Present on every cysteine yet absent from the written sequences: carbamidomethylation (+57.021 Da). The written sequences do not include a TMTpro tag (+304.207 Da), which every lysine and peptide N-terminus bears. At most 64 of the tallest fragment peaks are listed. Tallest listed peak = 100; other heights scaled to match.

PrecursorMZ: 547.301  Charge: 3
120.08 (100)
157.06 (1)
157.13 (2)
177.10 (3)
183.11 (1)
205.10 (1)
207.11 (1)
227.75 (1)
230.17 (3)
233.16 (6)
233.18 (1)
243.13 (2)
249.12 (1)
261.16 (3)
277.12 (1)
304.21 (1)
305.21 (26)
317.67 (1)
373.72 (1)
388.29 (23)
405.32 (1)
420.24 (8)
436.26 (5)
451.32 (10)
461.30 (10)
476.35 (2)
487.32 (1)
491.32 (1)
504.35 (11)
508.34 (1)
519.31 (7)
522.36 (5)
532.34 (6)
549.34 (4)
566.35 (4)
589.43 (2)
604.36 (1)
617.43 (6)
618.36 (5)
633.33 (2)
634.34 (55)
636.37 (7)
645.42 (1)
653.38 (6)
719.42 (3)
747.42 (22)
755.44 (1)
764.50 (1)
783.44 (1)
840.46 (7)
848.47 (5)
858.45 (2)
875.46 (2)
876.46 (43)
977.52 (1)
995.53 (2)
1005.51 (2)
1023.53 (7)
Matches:
- MLSFGFSDK (prob. 90%)
Modified residues: only the fixed ones; Chemical formula: C63[13C]14H120N12[15N]4O20S; Intensity explained: 40%; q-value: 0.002; Source protein: MORC family CW-type zinc finger protein 3 (MORC3, Q14149); Neutral mass: 1638.881 Da; Order not shown by the fragments: none
Annotated peaks:
120.08 (100) <immonium F>
157.06 (1) <none>
157.13 (2) <none>
177.10 (3) <none>
183.11 (1) <none>
205.10 (1) <none>
207.11 (1) <none>
227.75 (1) <none>
230.17 (3) <none>
233.16 (6) <none>
233.18 (1) <none>
243.13 (2) <none>
249.12 (1) <none>
261.16 (3) <none>
277.12 (1) <none>
304.21 (1) <none>
305.21 (26) <intact tag>
317.67 (1) <none>
373.72 (1) <none>
388.29 (23) <none>
405.32 (1) <none>
420.24 (8) <none>
436.26 (5) <b1>
451.32 (10) <y1>
461.30 (10) <none>
476.35 (2) <none>
487.32 (1) <none>
491.32 (1) <none>
504.35 (11) <none>
508.34 (1) <none>
519.31 (7) <none>
522.36 (5) <none>
532.34 (6) <none>
549.34 (4) <b2>
566.35 (4) <y2>
589.43 (2) <none>
604.36 (1) <none>
617.43 (6) <none>
618.36 (5) <b3-H2O>
633.33 (2) <none>
634.34 (55) <none>
636.37 (7) <b3>
645.42 (1) <none>
653.38 (6) <y3>
719.42 (3) <none>
747.42 (22) <none>
755.44 (1) <a4>
764.50 (1) <none>
783.44 (1) <b4>
840.46 (7) <b5>
848.47 (5) <none>
858.45 (2) <none>
875.46 (2) <none>
876.46 (43) <none>
977.52 (1) <none>
995.53 (2) <none>
1005.51 (2) <none>
1023.53 (7) <none>

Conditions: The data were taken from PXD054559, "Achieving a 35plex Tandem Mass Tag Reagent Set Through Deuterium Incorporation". This one is from Homo sapiens. Conditions of this sample: material: cells. Proteolytic enzyme: trypsin. Note that fragmentation was by HCD.